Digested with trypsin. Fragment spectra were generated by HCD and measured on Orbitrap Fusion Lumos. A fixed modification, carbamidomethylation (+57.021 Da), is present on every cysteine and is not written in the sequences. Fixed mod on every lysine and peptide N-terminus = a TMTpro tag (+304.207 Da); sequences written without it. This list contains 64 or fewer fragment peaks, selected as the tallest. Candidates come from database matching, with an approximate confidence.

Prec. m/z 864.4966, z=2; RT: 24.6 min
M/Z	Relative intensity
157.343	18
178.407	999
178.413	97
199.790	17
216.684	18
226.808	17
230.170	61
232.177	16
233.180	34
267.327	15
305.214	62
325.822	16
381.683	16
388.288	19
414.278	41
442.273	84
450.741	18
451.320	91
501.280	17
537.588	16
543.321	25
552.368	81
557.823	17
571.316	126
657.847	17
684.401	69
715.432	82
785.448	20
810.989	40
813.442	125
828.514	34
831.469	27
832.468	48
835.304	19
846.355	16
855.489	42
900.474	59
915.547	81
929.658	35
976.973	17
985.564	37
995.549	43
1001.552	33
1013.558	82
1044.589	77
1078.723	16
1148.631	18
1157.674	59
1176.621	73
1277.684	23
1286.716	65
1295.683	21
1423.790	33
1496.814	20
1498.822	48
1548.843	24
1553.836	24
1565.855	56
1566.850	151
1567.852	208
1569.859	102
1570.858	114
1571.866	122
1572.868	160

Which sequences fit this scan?
HEIESLYTK
Confidence in the match: almost certain, 99%

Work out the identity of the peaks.
cleaved tag (305.21) | a1 (414.28) | b1 (442.27) | b5^2 (450.74) | y1 (451.32) | a2 (543.32) | y2 (552.37) | b2 (571.32) | b3 (684.40) | y3 (715.43) | a4 (785.45) | b4 (813.44) | y4 (828.51) | precursor-H2O^2 (855.49) | b5 (900.47) | y5 (915.55) | a6 (985.56) | b6-H2O (995.55) | b6 (1013.56) | y6 (1044.59) | a7 (1148.63) | y7 (1157.67) | b7 (1176.62) | y8 (1286.72)

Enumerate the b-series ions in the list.
b1, b2, b3, b4, b5, b6 and b7.

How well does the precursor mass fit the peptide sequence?
The expected m/z is 864.4948, making the error +2.1 ppm.